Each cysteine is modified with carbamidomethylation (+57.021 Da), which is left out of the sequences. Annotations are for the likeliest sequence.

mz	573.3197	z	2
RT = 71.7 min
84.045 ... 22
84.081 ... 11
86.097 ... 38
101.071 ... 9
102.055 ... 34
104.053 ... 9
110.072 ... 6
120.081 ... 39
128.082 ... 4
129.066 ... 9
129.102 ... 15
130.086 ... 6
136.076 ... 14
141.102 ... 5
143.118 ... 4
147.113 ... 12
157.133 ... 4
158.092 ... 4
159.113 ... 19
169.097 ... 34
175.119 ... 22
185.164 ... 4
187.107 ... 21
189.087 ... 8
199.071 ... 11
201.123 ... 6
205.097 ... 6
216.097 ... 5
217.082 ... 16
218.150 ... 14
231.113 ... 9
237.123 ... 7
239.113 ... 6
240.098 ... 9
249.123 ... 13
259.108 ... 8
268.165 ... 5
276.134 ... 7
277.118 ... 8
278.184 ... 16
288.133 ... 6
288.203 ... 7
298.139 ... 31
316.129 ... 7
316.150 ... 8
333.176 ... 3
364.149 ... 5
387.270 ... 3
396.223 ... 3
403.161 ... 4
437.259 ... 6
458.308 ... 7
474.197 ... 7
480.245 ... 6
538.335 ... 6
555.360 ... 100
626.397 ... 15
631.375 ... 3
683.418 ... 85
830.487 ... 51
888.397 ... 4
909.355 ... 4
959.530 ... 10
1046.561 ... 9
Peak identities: 175.119 y1 +R | 288.203 y2 +L | 387.270 y3 +V | 458.308 y4 +A | 555.360 y5 +P | 278.184 y5^2+ | 626.397 y6 +A | 683.418 y7 +G | 830.487 y8 +F | 959.530 y9 +E | 1046.561 y10 +S | 187.107 b2 +VS | 316.150 b3 +E | 158.092 y1-17 | 538.335 y5-17 | 169.097 b2-18 | 298.139 b3-18 | 159.113 a2 | 101.071 int. GA-28 | 129.066 int. GA | 189.087 int. SE-28 | 199.071 int. SE-18 | 205.097 int. FG | 217.082 int. SE | 249.123 int. EF-28 | 259.108 int. EF-18 | 268.165 int. PAV | 276.134 int. FGA | 277.118 int. EF | 364.149 int. SEF | 84.045 E-18 immonium | 86.097 L/I immonium | 102.055 E immonium | 120.081 F immonium
Proposed peptide: VSEFGAPAVLR
P(correct): 0.99
Chemical formula: C52H84N14O15
Calculated mass: 1144.6241 Da
Matched intensity: 77%
From protein: Enoyl reductase (ER) domain-containing protein (cryz, A0A8P4GK09)
Measured neutral mass: 1144.625 Da
Order not shown by the fragments: none

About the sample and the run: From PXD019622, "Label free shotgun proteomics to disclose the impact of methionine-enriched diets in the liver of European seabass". organism=Dicentrarchus labrax. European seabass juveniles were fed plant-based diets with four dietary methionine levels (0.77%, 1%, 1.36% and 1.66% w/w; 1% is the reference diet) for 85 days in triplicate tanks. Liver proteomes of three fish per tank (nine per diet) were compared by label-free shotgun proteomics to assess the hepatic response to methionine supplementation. Conditions of this sample: material: liver; time: 85 days of feeding. Digest: trypsin. For these measurements the instrument was Q Exactive.